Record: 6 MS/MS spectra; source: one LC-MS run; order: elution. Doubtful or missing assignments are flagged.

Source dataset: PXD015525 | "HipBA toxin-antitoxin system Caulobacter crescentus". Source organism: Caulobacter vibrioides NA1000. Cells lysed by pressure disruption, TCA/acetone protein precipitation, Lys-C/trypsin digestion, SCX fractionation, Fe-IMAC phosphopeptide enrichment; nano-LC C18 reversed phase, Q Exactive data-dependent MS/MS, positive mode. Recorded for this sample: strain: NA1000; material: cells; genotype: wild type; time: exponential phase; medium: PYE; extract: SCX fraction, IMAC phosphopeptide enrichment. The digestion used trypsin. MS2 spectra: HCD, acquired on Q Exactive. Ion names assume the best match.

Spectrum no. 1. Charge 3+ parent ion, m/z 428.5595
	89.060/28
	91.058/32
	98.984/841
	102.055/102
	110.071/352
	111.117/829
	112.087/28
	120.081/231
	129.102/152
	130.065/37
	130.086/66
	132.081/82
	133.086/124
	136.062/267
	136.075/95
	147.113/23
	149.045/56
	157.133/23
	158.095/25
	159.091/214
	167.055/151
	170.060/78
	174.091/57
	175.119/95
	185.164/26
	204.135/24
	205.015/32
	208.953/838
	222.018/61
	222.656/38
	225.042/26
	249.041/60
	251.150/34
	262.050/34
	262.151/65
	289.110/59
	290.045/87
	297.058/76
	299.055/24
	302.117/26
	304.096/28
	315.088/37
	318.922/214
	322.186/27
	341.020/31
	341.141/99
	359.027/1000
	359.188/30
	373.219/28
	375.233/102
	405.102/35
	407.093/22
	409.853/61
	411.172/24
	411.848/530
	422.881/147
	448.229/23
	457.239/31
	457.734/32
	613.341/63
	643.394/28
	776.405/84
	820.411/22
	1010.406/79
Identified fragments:
- 175.119: y(1)
- 262.151: y(2)
- 375.233: y(3)
- 613.341: y(5)
- 776.405: y(6)
- 457.239: y(7)^2+
- 448.229: y(7)-H2O^2+
- 422.881: p-NH3^3+
- 110.071: H immonium
- 112.087: R-NH3 immonium
- 136.075: Y immonium
- 159.091: W immonium
Rank 1: WALHYTHLSR
Confidence: 0.80

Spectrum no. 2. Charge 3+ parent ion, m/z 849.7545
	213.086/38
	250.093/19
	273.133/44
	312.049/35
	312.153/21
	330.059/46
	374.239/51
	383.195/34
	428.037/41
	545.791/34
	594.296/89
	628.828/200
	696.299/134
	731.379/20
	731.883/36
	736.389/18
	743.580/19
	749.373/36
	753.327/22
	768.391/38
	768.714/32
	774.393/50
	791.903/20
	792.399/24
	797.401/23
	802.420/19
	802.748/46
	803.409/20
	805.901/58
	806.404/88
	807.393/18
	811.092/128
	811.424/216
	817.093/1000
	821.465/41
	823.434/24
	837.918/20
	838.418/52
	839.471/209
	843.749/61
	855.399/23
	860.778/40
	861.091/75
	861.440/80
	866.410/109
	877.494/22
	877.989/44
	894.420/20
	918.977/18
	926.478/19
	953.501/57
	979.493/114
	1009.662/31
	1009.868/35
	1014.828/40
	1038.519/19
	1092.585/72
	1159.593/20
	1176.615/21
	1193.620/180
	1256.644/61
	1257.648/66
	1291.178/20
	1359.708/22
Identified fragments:
- 374.239: y(4)
- 839.471: y(8)
- 953.501: y(9)
- 545.791: y(10)^2+
- 926.478: y(17)^2+
- 696.299: b(7)
- 753.327: b(8)
- 866.410: b(9)
- 979.493: b(10)
- 1092.585: b(11)
- 1193.620: b(12)
- 821.465: y(8)-H2O
- 1159.593: y(11)-H3PO4
- 1256.644: y(12)-H3PO4
- 628.828: y(12)-H3PO4^2+
- 877.494: y(17)-H3PO4^2+
- 1176.615: b(12)-NH3
- 1359.708: b(14)-H3PO4
- 805.901: b(16)-H3PO4^2+
- 894.420: b(17)-H2O^2+
- 1038.519: b(20)-H3PO4^2+
- 838.418: a(9)
- 817.093: p-H3PO4^3+
- 843.749: p-H2O^3+
- 806.404: b(16)-H3PO4^2+ isotope
- 877.989: y(17)-H3PO4^2+ isotope
- 1257.648: y(12)-H3PO4 isotope
Rank 1: (pyro)-QGGRQADGLLLTPS(ph)HNPPRDGGIK
Confidence: 0.90

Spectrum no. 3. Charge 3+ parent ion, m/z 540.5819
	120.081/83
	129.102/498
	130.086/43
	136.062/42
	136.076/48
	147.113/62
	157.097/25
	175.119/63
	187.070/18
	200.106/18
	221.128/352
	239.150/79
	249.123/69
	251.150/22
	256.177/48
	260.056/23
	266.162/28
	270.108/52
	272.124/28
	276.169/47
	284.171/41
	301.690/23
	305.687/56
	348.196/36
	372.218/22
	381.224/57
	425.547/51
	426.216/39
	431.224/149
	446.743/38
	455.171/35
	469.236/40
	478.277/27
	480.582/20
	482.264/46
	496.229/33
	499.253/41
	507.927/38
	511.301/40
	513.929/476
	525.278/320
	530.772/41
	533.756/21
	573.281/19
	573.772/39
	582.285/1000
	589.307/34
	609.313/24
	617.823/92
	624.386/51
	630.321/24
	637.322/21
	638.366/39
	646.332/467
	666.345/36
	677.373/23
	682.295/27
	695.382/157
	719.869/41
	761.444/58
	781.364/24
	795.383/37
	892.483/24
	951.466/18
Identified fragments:
- 175.119: y(1)
- 496.229: y(4)
- 609.313: y(5)
- 666.345: y(6)
- 781.364: y(7)
- 469.236: y(8)^2+
- 533.756: y(9)^2+
- 582.285: y(10)^2+
- 646.332: y(11)^2+
- 431.224: y(11)^3+
- 719.869: y(12)^2+
- 573.281: y(10)-H2O^2+
- 573.772: y(10)-NH3^2+
- 637.322: y(11)-H2O^2+
- 507.927: p-H3PO4^3+
- 511.301: internal-KPER
- 120.081: F immonium
Rank 1: T(ph)FKPERDGLFCAR
Confidence: 0.90

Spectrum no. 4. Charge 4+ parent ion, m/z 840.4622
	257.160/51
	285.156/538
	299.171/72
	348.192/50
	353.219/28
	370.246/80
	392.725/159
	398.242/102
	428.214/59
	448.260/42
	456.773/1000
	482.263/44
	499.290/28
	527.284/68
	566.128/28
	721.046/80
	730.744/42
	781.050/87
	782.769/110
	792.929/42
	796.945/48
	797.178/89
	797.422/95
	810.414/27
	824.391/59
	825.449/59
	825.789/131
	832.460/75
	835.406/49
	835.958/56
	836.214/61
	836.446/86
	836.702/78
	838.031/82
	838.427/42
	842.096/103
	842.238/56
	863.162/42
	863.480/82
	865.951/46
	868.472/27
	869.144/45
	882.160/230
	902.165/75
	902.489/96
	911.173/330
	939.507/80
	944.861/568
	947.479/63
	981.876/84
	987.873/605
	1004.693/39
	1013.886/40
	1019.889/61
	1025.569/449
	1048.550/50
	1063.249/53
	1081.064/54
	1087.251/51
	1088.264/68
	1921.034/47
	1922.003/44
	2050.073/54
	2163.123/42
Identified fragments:
- 456.773: y(8)^2+
- 730.744: y(21)^3+
- 782.769: y(23)^3+
- 825.449: y(24)^3+
- 863.162: y(25)^3+
- 882.160: y(26)^3+
- 911.173: y(27)^3+
- 944.861: y(28)^3+
- 987.873: y(29)^3+
- 1025.569: y(30)^3+
- 1087.251: y(32)^3+
- 285.156: b(3)
- 398.242: b(4)
- 527.284: b(5)
- 448.260: y(8)-NH3^2+
- 902.489: y(18)-H2O^2+
- 257.160: a(3)
- 370.246: a(4)
- 499.290: a(5)
- 835.958: p-H2O^4+
- 836.214: p-NH3^4+
- 299.171: internal-GQL
- 428.214: internal-GQLE
- 825.789: y(24)^3+ isotope
Rank 1: VGQLETSGLQGVIVRPGNVLEGGADPRREGVAK
Confidence: 0.90

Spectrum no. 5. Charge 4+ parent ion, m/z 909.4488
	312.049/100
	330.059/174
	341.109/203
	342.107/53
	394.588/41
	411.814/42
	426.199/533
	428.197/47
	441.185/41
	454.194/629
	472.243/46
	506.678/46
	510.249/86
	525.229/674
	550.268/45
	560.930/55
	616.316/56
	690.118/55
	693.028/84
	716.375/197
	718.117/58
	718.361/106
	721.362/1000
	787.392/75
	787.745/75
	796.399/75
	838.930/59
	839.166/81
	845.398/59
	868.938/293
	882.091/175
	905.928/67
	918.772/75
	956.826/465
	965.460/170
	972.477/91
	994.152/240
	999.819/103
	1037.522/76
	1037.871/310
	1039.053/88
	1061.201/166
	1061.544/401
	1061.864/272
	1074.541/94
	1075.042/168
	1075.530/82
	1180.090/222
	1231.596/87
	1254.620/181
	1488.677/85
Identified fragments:
- 721.362: y(6)
- 868.938: y(15)^2+
- 716.375: y(19)^3+
- 1180.090: y(21)^2+
- 999.819: y(26)^3+
- 1037.522: y(27)^3+
- 1061.201: y(28)^3+
- 341.109: b(4)
- 454.194: b(5)
- 525.229: b(6)
- 1488.677: b(14)
- 550.268: y(4)-NH3
- 426.199: a(5)
- 510.249: internal-PQHF
- 1061.544: y(28)^3+ isotope
Rank 1: (pyro)-QGDGIALEPQHFPDAPNKPQFASTRLDPGQTYR
Confidence: 0.90

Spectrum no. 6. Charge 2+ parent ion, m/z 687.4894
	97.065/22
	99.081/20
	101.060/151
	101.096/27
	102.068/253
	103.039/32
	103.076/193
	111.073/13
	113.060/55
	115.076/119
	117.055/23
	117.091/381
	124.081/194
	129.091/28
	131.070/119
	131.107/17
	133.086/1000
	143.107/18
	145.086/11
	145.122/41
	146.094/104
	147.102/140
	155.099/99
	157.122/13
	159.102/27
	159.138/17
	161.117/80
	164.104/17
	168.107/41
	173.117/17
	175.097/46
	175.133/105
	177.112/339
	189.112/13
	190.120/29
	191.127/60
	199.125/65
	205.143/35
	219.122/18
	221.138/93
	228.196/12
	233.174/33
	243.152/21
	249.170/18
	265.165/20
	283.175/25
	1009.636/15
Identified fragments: no ion series assigned
Rank 1: no confident match